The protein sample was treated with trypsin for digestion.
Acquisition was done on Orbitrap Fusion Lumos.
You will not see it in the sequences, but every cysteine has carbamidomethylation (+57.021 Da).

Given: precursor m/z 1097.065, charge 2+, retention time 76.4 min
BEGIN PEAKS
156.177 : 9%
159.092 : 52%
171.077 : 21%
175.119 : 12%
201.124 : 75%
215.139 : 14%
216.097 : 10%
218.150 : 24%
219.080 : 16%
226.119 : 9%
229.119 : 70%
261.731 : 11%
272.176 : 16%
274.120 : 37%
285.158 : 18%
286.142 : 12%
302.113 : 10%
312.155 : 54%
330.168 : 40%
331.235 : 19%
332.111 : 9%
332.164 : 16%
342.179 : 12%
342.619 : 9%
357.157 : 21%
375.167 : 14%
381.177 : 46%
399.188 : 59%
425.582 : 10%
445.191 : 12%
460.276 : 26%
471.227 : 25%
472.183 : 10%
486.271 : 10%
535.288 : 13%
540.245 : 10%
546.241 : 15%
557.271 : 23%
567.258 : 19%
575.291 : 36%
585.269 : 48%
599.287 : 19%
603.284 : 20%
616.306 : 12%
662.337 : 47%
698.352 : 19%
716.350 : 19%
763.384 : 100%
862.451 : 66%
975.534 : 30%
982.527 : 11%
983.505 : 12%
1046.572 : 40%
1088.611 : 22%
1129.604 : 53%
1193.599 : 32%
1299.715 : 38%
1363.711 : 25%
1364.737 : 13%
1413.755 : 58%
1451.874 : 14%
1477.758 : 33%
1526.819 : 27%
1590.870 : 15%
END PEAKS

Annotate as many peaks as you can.
159.092 [W immonium], 201.124 [a2+], 215.139 [int LT], 218.150 [y2+], 219.080 [int M(ox)A], 229.119 [b2+], 274.120 [int SW], 285.158 [int ING], 312.155 [b3-H2O+], 330.168 [b3+], 331.235 [y3+], 332.111 [int SDE], 332.164 [int IM(ox)A], 357.157 [int TSW-H2O], 375.167 [int TSW], 399.188 [b4-H2O+], 445.191 [int SDEL], 460.276 [y4+], 585.269 [b5-H2O+], 603.284 [b5+], 662.337 [y6+], 698.352 [b6-H2O+], 763.384 [y7+], 862.451 [y8+], 975.534 [y9+], 1046.572 [y10+], 1129.604 [y11-CH4SO+], 1193.599 [y11+], 1299.715 [y13-CH4SO+], 1363.711 [y13+], 1413.755 [y14-CH4SO+], 1477.758 [y14+]

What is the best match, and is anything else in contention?
DLTSWINGIM(ox)ALVTSDELAK
Estimated confidence: 0.99

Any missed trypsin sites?
Zero.

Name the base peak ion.
mz=763.384; ion=y7+; description=the last 7 residues (TSDELAK), charge 1+